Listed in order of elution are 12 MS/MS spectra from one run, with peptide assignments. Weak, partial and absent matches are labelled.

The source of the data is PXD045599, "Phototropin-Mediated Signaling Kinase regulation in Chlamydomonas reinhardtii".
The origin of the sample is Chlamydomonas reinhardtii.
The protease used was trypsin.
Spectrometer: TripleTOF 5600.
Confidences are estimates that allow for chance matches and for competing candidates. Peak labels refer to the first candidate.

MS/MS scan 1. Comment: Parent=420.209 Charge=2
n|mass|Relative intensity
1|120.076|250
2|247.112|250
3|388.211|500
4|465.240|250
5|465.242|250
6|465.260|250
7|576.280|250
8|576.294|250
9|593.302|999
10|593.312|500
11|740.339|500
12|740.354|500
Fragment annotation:
mz,ion
465.242,y4
593.302,y5 +Q
740.339,y6 +M[Oxidation]
247.112,b2 +VM[Oxidation]
576.280,y5-NH3
388.211,prec-CH4SO++
Ranking:
1. VM[Oxidation]QGNFK (confidence 99%)
Modifications: oxidation on M2
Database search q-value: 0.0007

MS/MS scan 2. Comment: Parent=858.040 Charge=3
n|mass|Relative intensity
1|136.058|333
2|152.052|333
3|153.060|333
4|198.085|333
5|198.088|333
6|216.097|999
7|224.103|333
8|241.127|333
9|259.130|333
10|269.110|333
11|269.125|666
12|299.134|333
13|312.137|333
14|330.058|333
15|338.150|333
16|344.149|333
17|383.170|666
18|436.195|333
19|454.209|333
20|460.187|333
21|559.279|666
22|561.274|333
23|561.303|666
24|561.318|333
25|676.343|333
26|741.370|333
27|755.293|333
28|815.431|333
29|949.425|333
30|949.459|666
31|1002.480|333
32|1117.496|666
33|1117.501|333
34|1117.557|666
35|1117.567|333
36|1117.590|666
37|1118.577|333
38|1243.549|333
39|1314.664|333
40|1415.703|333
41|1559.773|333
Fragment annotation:
mz,ion
561.303,y4
949.459,y8
1117.557,y10 +PA
559.279,y10++
216.097,b3 +AGS
1002.480,y9-H2O
1415.703,y14-H3PO4
198.088,b3-H2O
269.125,b4-H2O
383.170,b6-H2O
454.209,b7-H2O
755.293,b10-H2O
Ranking:
1. AGSAGGAGDEAAGSTAGS[Phospho]PASSVDEKER (confidence 45%)
2. AGSAGGAGDEAAGST[Phospho]AGSPASSVDEKER (confidence 10%)
3. AGSAGGAGDEAAGS[Phospho]TAGSPASSVDEKER (confidence 5%)
The site of the modification is ambiguous.

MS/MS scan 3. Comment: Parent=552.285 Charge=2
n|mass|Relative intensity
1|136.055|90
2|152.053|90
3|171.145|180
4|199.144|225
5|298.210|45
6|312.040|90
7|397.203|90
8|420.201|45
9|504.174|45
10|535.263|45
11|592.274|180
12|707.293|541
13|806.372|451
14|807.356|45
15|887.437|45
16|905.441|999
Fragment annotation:
mz,ion
420.201,y4
707.293,y7 +DGD
199.144,b2 +VV
298.210,b3 +V
Ranking:
1. VVVVDGDTDGK (confidence 90%)
Modifications: none
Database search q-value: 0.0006

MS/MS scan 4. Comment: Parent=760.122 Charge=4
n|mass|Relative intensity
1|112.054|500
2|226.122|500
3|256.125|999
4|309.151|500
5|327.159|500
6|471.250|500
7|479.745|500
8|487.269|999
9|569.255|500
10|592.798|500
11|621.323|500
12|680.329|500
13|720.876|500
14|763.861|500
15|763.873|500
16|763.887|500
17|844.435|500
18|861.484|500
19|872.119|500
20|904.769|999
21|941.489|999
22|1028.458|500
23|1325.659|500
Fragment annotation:
mz,ion
487.269,y5
479.745,y9++
592.798,y11++ +PE
763.873,y15++
309.151,b4-H3PO4
569.255,int PASSPE
Ranking:
1. T[Phospho]PGAPPRSPAGTAAAGAPASSPEPSMRPGTGR (confidence 40%)
2. TPGAPPRS[Phospho]PAGTAAAGAPASSPEPSMRPGTGR (confidence 15%)
The site of the modification is ambiguous.

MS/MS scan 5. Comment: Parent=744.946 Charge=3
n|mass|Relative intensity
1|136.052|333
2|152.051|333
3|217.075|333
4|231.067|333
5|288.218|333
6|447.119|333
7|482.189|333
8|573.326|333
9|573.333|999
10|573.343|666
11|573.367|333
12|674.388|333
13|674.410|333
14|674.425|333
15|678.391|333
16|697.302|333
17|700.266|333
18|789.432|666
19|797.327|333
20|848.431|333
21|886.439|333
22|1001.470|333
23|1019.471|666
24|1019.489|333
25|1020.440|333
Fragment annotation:
mz,ion
573.333,y5
674.388,y6 +T
1019.471,y9 +DDD
886.439,y8-H2O
1001.470,y9-H2O
700.266,b8-H3PO4
Ranking:
1. GSNGS[Phospho]DAEDDGEDDDTGEVLR (confidence 30%)
2. GS[Phospho]NGSDAEDDGEDDDTGEVLR (confidence 30%)
The site of the modification is ambiguous.

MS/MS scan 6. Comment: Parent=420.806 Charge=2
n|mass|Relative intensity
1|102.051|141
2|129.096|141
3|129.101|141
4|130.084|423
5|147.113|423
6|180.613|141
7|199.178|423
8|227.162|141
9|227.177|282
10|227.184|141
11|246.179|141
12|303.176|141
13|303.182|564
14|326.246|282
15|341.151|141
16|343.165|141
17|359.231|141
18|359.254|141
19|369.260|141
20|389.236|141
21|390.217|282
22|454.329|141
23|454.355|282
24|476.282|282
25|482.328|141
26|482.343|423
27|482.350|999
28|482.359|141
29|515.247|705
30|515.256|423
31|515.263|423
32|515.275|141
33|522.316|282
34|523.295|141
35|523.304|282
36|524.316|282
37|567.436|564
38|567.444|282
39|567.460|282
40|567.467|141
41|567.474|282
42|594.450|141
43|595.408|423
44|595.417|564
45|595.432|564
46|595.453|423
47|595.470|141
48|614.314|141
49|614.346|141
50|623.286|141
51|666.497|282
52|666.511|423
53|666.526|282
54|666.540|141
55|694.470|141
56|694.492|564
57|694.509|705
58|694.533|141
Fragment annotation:
mz,ion
147.113,y1 +K
246.179,y2 +V
369.260,b3 +RVI
482.343,b4 +I
595.432,b5 +L
694.492,b6 +V
129.101,y1-H2O
567.436,a5
666.497,a6
Ranking:
1. RVIILVK (confidence 90%)
Modifications: none
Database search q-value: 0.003

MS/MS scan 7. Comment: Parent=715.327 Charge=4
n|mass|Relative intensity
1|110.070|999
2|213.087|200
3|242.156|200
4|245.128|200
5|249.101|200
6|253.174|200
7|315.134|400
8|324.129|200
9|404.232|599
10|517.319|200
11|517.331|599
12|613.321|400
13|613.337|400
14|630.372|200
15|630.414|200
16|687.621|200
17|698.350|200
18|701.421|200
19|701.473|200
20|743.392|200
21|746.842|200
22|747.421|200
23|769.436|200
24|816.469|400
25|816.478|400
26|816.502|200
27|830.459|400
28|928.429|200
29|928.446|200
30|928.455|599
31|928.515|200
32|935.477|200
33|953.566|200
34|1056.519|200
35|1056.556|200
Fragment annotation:
mz,ion
404.232,y4
517.319,y5 +L
701.421,y7 +AI
816.469,y8 +D
613.337,b5
928.429,b8 +EAD
1056.519,b9 +Q
245.128,y2-NH3
746.842,b13-H3PO4++
315.134,int ADQ
110.070,immonium H
Ranking:
1. LREVDEADQHS[Phospho]DDDEAHDAILAASR (confidence 90%)
Modifications: phosphorylation on S11
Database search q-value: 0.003

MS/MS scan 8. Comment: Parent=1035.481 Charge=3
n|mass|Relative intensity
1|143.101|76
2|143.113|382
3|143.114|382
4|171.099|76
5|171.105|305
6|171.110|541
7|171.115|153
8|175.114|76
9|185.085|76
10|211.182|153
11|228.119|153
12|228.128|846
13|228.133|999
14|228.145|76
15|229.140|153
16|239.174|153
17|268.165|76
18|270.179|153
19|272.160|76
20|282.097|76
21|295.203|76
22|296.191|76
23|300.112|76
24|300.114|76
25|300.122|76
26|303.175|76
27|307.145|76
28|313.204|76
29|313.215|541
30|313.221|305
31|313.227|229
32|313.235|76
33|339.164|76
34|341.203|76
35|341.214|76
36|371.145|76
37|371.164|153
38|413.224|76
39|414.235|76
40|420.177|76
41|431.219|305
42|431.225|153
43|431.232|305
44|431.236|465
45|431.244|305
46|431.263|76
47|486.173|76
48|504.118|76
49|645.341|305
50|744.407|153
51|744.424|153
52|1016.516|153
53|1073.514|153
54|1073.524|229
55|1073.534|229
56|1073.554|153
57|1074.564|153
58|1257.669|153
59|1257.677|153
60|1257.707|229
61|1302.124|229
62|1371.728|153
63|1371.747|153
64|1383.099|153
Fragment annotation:
mz,ion
303.175,y3 +GAR
431.236,y4 +Q
645.341,y6 +VD
744.407,y7 +V
1016.516,y10 +SGQ
1073.534,y11 +G
1257.669,y13 +AL
171.115,b2 +AV
228.133,b3 +G
341.214,b4 +L
228.145,y2-H2O
413.224,y4-H2O
268.165,int GLP
Ranking:
1. AVGLPS[Phospho]DADM[Oxidation]GNSEVGHNALGSGQVVDQGAR (confidence 50%)
2. AVGLPSDADM[Oxidation]GNS[Phospho]EVGHNALGSGQVVDQGAR (confidence 40%)
The site of the modification is ambiguous.

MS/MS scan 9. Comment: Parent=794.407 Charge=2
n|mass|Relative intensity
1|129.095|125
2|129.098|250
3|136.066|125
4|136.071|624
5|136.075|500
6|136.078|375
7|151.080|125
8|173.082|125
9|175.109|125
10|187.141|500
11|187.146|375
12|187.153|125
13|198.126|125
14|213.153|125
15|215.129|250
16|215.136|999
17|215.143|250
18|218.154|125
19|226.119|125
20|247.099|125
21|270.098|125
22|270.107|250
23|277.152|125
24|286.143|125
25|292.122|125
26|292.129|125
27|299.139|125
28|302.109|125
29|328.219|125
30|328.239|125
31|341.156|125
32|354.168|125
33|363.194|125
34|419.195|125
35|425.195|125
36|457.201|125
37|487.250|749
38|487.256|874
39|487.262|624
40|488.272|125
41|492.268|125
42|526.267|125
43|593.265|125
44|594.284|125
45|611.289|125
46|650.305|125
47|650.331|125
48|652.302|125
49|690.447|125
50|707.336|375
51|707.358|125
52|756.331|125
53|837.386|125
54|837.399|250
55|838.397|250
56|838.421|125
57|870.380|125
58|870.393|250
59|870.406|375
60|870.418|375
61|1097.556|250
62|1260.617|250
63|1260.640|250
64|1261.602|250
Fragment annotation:
mz,ion
218.154,y2 +AK
487.250,y5 +PGD
650.305,y6 +Y
707.336,y7 +G
354.168,y7++
870.393,y8 +Y
215.136,b2 +TL
328.219,b3 +L
187.146,a2
270.107,int PGD
136.075,immonium Y
Ranking:
1. TLLYGGIYGYPGDAK (confidence 99%)
Modifications: none
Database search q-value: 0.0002

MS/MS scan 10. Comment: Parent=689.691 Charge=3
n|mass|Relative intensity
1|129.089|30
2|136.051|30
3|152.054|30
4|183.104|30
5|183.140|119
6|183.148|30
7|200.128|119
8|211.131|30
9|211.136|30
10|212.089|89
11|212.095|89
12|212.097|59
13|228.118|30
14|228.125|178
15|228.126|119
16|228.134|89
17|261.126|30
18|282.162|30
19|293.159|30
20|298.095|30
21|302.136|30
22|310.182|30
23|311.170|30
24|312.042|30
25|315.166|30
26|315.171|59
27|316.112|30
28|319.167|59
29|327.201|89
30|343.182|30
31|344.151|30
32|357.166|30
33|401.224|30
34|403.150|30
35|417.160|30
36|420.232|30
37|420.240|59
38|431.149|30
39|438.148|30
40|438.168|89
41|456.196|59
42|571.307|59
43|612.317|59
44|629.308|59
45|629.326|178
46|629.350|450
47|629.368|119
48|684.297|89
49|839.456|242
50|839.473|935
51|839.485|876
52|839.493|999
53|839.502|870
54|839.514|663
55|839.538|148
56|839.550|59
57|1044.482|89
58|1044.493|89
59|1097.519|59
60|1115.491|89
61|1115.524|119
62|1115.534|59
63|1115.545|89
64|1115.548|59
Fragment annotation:
mz,ion
319.167,y3 +SGR
629.326,y6 +PNV
315.171,y6++
839.473,y8 +PL
420.240,y8++
228.134,b2 +NL
327.201,b3 +V
1115.491,b11
612.317,y6-NH3
310.182,b3-NH3
Ranking:
1. NLVEDAGTEDAIPLPNVSGR (confidence 90%)
Modifications: none
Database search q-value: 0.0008

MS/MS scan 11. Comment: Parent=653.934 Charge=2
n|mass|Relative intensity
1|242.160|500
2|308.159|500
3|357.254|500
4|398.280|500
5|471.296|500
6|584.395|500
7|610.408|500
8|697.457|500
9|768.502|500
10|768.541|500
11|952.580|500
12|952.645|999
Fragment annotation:
mz,ion
357.254,y3 +PIK
471.296,y4 +N
697.457,y6 +IL
768.502,y7 +A
Ranking:
1. GLAIALAILNPIK (confidence 90%)
Modifications: none
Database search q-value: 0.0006

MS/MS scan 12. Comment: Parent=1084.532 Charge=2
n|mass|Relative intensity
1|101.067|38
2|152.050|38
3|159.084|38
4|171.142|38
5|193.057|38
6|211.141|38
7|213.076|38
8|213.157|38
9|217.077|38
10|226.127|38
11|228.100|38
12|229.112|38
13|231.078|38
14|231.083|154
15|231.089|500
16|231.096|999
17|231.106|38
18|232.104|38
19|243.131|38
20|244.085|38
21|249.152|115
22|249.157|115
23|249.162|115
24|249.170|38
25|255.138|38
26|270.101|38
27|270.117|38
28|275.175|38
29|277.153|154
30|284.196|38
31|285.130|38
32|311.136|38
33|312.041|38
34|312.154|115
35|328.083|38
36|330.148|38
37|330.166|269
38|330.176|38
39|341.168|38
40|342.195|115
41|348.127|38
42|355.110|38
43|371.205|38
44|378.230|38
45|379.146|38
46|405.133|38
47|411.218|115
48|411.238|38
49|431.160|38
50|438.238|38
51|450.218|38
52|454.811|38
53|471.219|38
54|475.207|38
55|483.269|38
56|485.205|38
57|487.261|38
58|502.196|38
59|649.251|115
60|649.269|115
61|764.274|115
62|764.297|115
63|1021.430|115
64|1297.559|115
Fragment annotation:
mz,ion
231.096,y2 +PD
330.166,y3 +V
277.153,b2 +YL
1297.559,b11
312.154,y3-H2O
411.218,y4-H2O
471.219,b4-H2O
249.162,a2
371.205,int WAI
431.160,int EDW
502.196,int EDWA
649.251,int PDGSYE
Ranking:
1. YLPDGSYEDWAISELVVPD (confidence 60%)